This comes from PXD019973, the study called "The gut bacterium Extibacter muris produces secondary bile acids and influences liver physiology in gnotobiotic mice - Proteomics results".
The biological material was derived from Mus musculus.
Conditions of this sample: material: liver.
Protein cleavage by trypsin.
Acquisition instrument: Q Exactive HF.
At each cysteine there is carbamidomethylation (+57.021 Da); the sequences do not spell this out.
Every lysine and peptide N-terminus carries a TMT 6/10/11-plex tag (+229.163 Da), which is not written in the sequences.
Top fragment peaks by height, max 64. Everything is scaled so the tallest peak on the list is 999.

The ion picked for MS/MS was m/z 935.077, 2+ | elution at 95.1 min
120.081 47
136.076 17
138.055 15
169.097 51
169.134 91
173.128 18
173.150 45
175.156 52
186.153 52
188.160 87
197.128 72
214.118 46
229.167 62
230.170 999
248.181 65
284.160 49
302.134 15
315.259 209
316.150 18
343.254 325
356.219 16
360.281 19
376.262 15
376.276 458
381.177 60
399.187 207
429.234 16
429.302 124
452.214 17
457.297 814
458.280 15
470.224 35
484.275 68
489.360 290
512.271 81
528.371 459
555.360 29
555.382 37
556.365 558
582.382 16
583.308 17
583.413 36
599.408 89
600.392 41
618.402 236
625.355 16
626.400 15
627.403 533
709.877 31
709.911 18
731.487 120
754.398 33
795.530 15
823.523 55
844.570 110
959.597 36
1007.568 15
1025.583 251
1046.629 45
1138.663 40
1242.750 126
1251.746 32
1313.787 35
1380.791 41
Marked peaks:
mz,ion
376.276,y1 +K
489.360,y2 +I
618.402,y3 +E
731.487,y4 +I
844.570,y5 +I
959.597,y6 +D
1046.629,y7 +S
1242.750,y9 +PV
1313.787,y10 +A
343.254,b1 +L
457.297,b2 +N
556.365,b3 +V
627.403,b4 +A
823.523,b6 +PV
1025.583,b8 +SD
1138.663,b9 +I
1251.746,b10 +I
1380.791,b11 +E
600.392,y3-H2O
1007.568,b8-H2O
315.259,a1
429.302,a2
528.371,a3
599.408,a4
795.530,a6
169.097,int. AP
169.134,int. PV-CO
197.128,int. PV
214.118,int. NV
284.160,int. PVS
302.134,int. VSD
316.150,int. SDI
356.219,int. IIE
399.187,int. PVSD
429.234,int. SDII
512.271,int. PVSDI
625.355,int. PVSDII
230.170,cleaved tag
Rank 1: LNVAPVSDIIEIK, 99%
Chemical formula: C80[13C]8H151N17[15N]2O24
Calculated mass: 1868.1388 Da
Intensity explained: 88%
Backbone bonds with an ion: 11 of 12